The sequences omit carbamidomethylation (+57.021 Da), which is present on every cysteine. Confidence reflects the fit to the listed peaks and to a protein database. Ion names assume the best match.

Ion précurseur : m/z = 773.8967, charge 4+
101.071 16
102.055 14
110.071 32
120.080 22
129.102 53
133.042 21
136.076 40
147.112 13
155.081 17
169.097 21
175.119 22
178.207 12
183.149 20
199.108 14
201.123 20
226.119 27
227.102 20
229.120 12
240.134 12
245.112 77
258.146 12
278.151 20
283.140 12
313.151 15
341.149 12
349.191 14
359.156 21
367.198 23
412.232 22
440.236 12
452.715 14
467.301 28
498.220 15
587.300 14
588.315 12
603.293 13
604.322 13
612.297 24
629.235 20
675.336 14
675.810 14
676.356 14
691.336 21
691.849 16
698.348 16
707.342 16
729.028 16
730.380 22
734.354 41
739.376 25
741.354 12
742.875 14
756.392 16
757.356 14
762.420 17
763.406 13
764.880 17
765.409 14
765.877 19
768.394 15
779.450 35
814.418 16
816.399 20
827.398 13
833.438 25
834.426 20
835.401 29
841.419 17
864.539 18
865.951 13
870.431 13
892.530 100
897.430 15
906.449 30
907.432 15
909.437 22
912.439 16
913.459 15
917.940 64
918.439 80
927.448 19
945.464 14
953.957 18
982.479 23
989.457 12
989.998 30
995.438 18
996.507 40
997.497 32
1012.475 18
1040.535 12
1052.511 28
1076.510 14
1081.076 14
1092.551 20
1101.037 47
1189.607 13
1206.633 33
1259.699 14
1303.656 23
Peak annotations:
- y1, 147.112
- y3, 412.232
- y7, 833.438
- y8, 996.507
- y10, 1206.633
- y16 2+, 917.940
- y16 3+, 612.297
- y19 2+, 1052.511
- y20 2+, 1101.037
- y20 3+, 734.354
- b5, 467.301
- b8, 779.450
- b9, 892.530
- y1-H2O, 129.102
- y2-NH3, 258.146
- y9-NH3, 1092.551
- y10-NH3, 1189.607
- y11-NH3 2+, 675.336
- y16-NH3 2+, 909.437
- b3-NH3, 240.134
- b3-H2O 2+, 120.080
- b4-NH3 2+, 169.097
- b8-NH3, 762.420
- b21-NH3 2+, 1040.535
- a9, 864.539
- int. AGP, 226.119
- int. APGG, 283.140
- int. PSQ, 313.151
- int. PGGE, 341.149
- int. PPTA, 367.198
- int. PGGEQC, 629.235
- imm Q, 101.071
- imm E, 102.055
- imm H, 110.071
- imm C(cam), 133.042
- imm Y, 136.076
- y16 2+ iso1, 918.439
Proposed peptide: KAGPLPSQIPPTAPGGEQCPLYANVHHQK (probable, 90%)
Modifications: only the fixed ones
Elemental formula: C137H214N40O40S
Monoisotopic mass: 3091.5662 Da
Error: -2.7 ppm
Intensity explained: 48%
Backbone bonds with an ion: 10 of 28

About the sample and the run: Ion dissociation was performed by HCD. The sample consists of synthetic peptides.